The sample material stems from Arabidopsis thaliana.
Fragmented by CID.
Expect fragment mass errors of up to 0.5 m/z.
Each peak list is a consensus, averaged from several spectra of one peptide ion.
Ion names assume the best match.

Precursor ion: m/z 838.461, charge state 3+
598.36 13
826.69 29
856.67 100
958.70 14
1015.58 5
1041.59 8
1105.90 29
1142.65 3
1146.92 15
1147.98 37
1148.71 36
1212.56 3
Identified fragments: 598.36 y2, 1015.58 y6, 1041.59 b7, 1142.65 b8, 856.67 b14++, 958.70 b16++, 1212.56 b9-NH3
Candidate peptides:
#1 [iTRAQ8plex]-GSVTNMFTSIVGNVFGFK[iTRAQ8plex], low